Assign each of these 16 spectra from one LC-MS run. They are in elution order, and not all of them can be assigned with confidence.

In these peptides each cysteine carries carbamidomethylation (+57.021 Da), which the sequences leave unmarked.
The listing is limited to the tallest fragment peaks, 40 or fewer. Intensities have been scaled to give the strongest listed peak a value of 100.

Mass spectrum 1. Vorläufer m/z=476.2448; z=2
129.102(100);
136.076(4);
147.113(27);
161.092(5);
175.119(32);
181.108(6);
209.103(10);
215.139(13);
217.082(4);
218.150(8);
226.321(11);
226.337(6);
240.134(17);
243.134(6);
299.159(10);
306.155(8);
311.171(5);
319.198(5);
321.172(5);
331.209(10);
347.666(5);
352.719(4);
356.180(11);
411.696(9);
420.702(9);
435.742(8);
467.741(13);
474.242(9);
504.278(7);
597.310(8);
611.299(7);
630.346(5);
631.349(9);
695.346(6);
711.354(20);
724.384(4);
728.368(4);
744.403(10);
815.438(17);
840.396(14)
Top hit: KQWSTSSK
Reliability: 45%
Runners-up: EKM[Oxidation]DLTAK 20%
Precursor neutral mass: 950.475 Da
Peak assignments under the best match: 147.113 y1, 321.172 y3, 695.346 y6, 129.102 y1-18, 240.134 b2-17, 467.741 parent-17^2+
Further peaks fit a co-eluting peptide: IENHEGVR, charge 2, m/z 477.24; its peaks: 175.119 y1, 243.134 b2, 331.209 y3, 597.310 y5, 711.354 y6, 840.396 y7

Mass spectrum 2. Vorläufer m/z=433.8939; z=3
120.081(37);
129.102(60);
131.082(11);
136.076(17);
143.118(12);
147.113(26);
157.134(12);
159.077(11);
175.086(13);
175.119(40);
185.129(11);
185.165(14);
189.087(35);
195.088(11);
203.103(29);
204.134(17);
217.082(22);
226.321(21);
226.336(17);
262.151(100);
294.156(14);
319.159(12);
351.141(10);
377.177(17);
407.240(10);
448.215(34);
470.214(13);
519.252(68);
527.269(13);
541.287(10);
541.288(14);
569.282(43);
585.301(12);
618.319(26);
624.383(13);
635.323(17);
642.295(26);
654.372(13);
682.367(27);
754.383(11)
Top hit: AAGIGASGPGEERK
Reliability: 45%
Runners-up: GSPRYSPRHSR 5%
Precursor neutral mass: 1298.660 Da
Peak assignments under the best match: 147.113 y1, 618.319 y5, 585.301 b8, 129.102 y1-18, 754.383 y7-18

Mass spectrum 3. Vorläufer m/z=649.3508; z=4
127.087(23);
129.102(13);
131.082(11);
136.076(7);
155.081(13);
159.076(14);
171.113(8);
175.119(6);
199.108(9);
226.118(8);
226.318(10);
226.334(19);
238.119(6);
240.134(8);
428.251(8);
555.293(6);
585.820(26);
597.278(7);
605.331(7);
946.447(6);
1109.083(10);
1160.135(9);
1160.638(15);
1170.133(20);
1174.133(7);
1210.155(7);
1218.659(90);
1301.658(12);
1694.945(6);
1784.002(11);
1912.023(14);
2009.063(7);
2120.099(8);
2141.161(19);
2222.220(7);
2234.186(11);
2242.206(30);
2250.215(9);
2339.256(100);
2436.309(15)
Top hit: no peptide assigned
Precursor neutral mass: 2593.374 Da

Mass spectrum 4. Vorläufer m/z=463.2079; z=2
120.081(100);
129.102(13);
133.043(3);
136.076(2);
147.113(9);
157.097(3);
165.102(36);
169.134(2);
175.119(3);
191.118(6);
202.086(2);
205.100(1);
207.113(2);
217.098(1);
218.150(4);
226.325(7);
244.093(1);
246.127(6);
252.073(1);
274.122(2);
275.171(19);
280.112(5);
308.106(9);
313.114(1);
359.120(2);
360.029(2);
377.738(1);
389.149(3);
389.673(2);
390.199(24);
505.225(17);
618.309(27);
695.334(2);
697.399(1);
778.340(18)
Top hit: FDAAMNEK
Reliability: 75%
Precursor neutral mass: 924.401 Da
Peak assignments: 147.113 y1, 390.199 y3, 778.340 y7, 389.673 y7^2+, 129.102 y1-18, 244.093 internal-NE, 274.122 internal-AAM, 389.149 internal-DAAM, 120.081 imm(F)

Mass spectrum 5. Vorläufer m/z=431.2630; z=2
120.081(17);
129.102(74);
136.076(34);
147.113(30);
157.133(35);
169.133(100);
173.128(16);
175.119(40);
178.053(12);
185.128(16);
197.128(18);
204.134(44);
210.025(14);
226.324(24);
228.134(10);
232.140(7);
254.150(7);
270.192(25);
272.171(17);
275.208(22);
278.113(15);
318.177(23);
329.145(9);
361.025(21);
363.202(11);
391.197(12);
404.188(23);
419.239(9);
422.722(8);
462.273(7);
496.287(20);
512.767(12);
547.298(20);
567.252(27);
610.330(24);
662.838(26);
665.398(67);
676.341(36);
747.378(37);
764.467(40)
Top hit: not identified
Precursor neutral mass: 860.511 Da

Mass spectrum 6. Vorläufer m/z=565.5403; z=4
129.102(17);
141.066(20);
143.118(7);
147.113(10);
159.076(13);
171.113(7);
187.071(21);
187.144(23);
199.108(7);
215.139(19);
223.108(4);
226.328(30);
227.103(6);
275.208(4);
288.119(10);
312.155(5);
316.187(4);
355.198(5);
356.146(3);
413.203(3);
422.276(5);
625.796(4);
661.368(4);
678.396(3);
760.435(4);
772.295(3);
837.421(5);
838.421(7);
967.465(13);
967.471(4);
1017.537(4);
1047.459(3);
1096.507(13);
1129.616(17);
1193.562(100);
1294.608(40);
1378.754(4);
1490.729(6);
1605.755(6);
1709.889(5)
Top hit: GLSYETTESPRPVGQAADRPK
Reliability: 90%
Modified residues: none; Theoretical neutral mass: 2258.1291 Da; Precursor neutral mass: 2258.132 Da
Peak assignments: 147.113 y1, 1378.754 y13, 1709.889 y16, 171.113 b2, 129.102 y1-18, 1047.459 b10-18, 143.118 a2
Further peaks fit a co-eluting peptide: ADTLTPEECQQFKK, charge 3, m/z 565.61; its peaks: 187.071 b2, 275.208 y2, 288.119 b3, 422.276 y3, 678.396 y5, 838.421 y6, 967.465 y7, 1096.507 y8, 1193.562 y9, 1294.608 y10

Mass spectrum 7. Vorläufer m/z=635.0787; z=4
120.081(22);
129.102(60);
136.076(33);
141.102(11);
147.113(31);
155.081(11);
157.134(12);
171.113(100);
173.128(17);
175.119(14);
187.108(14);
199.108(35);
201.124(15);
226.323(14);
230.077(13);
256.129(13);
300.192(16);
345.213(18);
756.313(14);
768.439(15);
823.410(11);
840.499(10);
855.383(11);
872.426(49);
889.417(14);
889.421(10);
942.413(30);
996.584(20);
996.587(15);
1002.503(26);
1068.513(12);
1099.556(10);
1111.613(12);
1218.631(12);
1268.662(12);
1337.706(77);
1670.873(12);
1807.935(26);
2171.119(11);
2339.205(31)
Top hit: KANEFTVTLQVKNNVDQCMAVK
Reliability: 40%
Precursor neutral mass: 2536.286 Da
Peak assignments: 147.113 y1, 129.102 y1-18, 300.192 y3-17, 120.081 imm(F)

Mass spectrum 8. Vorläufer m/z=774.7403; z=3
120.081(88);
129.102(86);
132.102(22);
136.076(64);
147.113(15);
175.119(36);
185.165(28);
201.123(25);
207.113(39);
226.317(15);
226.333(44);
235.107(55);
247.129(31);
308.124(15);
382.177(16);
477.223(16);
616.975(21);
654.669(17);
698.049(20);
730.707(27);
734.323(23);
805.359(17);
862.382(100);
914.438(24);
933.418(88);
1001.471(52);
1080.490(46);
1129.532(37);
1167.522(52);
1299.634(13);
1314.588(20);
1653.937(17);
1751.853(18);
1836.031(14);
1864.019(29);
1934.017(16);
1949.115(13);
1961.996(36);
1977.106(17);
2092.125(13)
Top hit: LVEALCAEHQINLIKVDDNK
Reliability: 40%
Precursor neutral mass: 2321.199 Da
Peak assignments: 147.113 y1, 129.102 y1-18, 185.165 a2
Further peaks fit a co-eluting peptide: YAFSFAGAQEACAR, charge 2, m/z 774.85; its peaks: 175.119 y1, 235.107 b2, 382.177 b3, 477.223 y4, 734.323 y6, 805.359 y7, 862.382 y8, 933.418 y9, 1080.490 y10, 1167.522 y11, 1314.588 y12

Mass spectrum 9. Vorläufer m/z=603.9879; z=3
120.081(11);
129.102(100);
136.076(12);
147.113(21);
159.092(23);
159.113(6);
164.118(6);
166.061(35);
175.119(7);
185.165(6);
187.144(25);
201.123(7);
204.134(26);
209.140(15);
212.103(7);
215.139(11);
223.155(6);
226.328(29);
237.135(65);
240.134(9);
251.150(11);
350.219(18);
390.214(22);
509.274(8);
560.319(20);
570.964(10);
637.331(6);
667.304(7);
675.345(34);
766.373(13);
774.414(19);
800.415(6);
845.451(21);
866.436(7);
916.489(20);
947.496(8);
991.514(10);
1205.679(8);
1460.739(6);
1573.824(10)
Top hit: VTKSMAGVVKSM[Oxidation]DATLR
Reliability: 45%
Precursor neutral mass: 1808.942 Da
Peak assignments: 175.119 y1, 570.964 y16^3+, 201.123 b2, 675.345 b7, 774.414 b8

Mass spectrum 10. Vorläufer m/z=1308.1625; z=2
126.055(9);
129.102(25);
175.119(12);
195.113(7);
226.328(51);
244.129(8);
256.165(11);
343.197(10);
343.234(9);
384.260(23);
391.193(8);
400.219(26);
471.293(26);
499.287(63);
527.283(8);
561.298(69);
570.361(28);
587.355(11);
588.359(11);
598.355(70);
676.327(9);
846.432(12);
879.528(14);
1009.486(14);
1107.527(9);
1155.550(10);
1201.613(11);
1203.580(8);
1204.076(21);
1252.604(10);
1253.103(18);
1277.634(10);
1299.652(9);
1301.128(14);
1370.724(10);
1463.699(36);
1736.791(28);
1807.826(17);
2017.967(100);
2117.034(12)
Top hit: unidentified
Precursor neutral mass: 2614.310 Da

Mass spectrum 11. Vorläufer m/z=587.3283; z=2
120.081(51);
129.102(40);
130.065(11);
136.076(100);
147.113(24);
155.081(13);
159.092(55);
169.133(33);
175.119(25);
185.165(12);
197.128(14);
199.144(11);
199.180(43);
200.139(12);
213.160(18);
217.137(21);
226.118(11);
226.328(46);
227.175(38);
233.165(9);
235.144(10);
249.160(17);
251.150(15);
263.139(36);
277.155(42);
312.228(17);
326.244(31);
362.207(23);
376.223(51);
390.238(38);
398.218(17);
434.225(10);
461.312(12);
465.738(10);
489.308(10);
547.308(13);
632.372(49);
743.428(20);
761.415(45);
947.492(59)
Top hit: LLESQLQSQK
Reliability: 25%
Precursor neutral mass: 1172.642 Da
Peak assignments: 147.113 y1, 362.207 y3, 947.492 y8, 227.175 b2, 129.102 y1-18, 465.738 y8-17^2+, 199.180 a2
Further peaks fit a co-eluting peptide: IHFPLATYAPVISAEK, charge 3, m/z 586.33; its peaks: 251.150 b2, 398.218 b3, 434.225 y4, 547.308 y5, 743.428 y7

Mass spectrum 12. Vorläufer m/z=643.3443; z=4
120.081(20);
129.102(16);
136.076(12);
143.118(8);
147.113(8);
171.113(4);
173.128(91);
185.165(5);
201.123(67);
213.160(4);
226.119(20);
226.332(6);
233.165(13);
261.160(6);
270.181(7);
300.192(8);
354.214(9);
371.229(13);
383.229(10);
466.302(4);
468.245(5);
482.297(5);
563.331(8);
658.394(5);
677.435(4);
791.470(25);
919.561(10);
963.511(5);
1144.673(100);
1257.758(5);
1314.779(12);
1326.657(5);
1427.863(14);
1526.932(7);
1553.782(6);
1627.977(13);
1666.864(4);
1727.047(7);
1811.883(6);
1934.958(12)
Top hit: unidentified
Precursor neutral mass: 2569.348 Da
Seems to contain ions of: SLVTVLGIPQKPIITGYK, charge 3, m/z 643.06; its peaks: 147.113 y1, 201.123 b2, 300.192 b3, 468.245 y4, 791.470 y7, 919.561 y8, 1144.673 y10, 1257.758 y11, 1314.779 y12, 1427.863 y13, 1526.932 y14, 1627.977 y15, 1727.047 y16

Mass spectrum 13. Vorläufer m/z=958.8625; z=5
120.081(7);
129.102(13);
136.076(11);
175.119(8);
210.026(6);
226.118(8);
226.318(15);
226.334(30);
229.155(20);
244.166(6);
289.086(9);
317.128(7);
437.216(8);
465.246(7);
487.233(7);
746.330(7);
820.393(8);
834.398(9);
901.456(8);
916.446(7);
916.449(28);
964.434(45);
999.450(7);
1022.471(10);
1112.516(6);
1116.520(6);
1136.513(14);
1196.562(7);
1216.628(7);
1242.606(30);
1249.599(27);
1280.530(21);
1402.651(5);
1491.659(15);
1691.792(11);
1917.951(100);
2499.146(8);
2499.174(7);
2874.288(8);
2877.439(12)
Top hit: unknown
Precursor neutral mass: 4789.276 Da

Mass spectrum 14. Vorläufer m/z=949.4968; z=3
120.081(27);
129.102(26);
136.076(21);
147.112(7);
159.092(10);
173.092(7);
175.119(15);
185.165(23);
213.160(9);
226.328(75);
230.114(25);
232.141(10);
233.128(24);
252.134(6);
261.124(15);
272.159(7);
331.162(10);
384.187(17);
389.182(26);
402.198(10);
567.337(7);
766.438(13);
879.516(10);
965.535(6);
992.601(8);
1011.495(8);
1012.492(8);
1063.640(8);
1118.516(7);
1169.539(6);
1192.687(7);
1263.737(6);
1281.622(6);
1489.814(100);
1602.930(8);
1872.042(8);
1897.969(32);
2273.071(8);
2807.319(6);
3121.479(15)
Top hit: unassigned
Precursor neutral mass: 2845.469 Da

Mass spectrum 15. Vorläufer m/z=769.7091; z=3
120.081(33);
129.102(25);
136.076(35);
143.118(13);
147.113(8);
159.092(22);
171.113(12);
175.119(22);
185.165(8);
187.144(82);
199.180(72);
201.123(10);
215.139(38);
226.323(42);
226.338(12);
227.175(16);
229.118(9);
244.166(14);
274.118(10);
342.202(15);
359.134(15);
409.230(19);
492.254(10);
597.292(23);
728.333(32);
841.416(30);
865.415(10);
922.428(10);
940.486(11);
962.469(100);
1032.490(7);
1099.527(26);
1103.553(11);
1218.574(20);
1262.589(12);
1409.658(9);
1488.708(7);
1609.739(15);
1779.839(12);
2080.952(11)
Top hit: none found
Precursor neutral mass: 2306.105 Da

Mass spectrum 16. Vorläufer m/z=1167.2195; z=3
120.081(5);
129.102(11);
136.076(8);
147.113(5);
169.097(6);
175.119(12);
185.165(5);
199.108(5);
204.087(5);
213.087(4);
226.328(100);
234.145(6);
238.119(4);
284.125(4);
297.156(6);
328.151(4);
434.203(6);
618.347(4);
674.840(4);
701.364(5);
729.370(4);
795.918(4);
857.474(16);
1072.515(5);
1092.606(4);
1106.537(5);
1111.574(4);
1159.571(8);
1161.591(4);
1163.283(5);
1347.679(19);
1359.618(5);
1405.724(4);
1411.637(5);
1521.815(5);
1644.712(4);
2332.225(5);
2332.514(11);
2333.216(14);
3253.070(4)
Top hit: SFQALYTANQMVNICDPAQPETYPAAEALASK
Reliability: 60%
Precursor neutral mass: 3498.637 Da
Peak assignments: 147.113 y1, 234.145 y2, 618.347 y6, 857.474 y9, 1347.679 y13, 434.203 b4, 129.102 y1-18, 729.370 y14-18^2+, 1106.537 b10-18, 284.125 internal-DPA, 297.156 internal-PAQ, 328.151 internal-PET, 120.081 imm(F), 136.076 imm(Y)

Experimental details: This sample is of Rattus norvegicus origin. The protein sample was treated with trypsin for digestion. Instrument for these spectra: Orbitrap Exploris 480.